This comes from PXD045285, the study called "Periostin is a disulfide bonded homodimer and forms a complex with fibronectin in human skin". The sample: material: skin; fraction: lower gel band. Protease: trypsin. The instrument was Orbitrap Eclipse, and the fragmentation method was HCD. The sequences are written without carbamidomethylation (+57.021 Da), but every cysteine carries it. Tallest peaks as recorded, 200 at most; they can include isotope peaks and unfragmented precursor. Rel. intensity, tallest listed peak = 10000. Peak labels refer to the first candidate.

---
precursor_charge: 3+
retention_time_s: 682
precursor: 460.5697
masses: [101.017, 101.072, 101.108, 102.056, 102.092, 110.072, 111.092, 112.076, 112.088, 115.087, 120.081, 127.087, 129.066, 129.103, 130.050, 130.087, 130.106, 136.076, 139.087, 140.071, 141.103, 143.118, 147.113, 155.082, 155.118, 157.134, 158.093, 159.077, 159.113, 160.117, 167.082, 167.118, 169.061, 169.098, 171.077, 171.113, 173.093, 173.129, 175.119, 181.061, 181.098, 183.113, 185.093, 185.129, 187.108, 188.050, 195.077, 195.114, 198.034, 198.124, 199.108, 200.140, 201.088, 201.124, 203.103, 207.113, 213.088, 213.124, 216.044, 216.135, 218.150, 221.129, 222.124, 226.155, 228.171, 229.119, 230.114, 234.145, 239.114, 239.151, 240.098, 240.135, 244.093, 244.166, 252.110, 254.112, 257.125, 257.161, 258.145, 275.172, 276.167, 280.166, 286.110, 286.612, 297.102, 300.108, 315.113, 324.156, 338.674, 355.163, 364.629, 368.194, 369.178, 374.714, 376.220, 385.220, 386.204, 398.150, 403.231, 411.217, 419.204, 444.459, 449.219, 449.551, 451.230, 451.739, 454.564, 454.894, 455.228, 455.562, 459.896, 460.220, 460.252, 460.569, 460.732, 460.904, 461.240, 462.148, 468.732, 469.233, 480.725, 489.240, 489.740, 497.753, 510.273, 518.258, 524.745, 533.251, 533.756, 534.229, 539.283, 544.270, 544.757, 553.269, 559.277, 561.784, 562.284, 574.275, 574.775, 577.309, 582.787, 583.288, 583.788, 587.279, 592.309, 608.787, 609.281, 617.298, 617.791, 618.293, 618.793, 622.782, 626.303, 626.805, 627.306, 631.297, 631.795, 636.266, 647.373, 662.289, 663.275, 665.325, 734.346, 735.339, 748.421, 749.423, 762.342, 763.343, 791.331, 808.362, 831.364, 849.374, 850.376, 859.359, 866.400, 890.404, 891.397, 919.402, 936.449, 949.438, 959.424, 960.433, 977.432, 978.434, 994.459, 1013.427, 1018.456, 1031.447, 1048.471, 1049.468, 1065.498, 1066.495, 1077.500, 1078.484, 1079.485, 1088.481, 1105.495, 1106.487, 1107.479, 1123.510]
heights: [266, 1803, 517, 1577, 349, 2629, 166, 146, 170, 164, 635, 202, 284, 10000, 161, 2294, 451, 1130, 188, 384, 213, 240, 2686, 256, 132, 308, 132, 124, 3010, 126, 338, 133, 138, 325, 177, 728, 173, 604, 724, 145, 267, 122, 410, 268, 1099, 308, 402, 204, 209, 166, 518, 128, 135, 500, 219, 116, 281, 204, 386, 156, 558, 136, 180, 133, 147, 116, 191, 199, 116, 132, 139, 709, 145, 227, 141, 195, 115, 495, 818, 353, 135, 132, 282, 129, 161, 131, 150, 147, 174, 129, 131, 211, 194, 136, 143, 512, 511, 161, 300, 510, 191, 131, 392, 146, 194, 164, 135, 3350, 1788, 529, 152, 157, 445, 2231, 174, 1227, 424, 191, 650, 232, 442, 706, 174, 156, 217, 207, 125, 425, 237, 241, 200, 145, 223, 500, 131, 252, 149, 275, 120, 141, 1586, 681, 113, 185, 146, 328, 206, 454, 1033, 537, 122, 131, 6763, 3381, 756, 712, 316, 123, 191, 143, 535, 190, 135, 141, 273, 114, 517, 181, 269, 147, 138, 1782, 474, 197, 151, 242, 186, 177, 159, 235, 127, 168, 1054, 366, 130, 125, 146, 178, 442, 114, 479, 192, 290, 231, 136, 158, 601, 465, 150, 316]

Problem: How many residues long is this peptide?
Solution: It has 11 residues.

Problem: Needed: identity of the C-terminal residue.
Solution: Lysine [K].

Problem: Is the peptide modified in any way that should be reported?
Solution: No, nothing to report.

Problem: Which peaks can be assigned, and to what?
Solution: y1 +K at 147.11, y2 +Q at 275.17, y3 +Q at 403.23, y4 +D at 518.26, y5 +F at 665.33, y6^2+ +R at 411.22, y7 +D at 936.45, y7^2+ at 468.73, y8 +E at 1065.50, y8^2+ at 533.25, y9^2+ +V at 582.79, y10^2+ +S at 626.30, b2 +KS at 216.14, b5 +VED at 559.28, b8^2+ +RFD at 489.24, b9^2+ +Q at 553.27, b10^2+ +Q at 617.30, y1-H2O at 129.10, y1-NH3 at 130.09, y2-H2O at 257.16, y2-NH3 at 258.15, y3-H2O at 385.22, y3-NH3 at 386.20, y8-NH3 at 1048.47, y9-NH3^2+ at 574.28, y10-NH3^2+ at 617.79, b2-H2O at 198.12, b2-NH3 at 199.11, b8-NH3^2+ at 480.73, b9-NH3^2+ at 544.76, b10-NH3^2+ at 608.79, a1 at 101.11, precursor-H2O^3+ at 454.56, precursor-NH3^3+ at 454.89, precursor^3+ at 460.57, int. DRF at 419.20, int. DRFD at 534.23, Q immonium at 101.07, E immonium at 102.06, R-NH3 immonium at 112.09, F immonium at 120.08, y1-H2O 13C at 130.11, precursor-NH3^3+ 13C at 455.23, precursor-NH3^3+ 13C2 at 455.56, precursor^3+ 13C at 460.90, precursor^3+ 13C2 at 461.24, y7^2+ 13C at 469.23, b8^2+ 13C at 489.74, y8^2+ 13C at 533.76, y9-NH3^2+ 13C at 574.78, y9^2+ 13C at 583.29, y9^2+ 13C2 at 583.79, y10-NH3^2+ 13C at 618.29, y10-NH3^2+ 13C2 at 618.79, y10^2+ 13C at 626.81, y10^2+ 13C2 at 627.31, y8-NH3 13C at 1049.47, y8 13C at 1066.50

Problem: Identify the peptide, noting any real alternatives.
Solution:
  KSVEDRFDQQK: secure

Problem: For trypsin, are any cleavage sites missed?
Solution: After K1 and R6; 2 in total.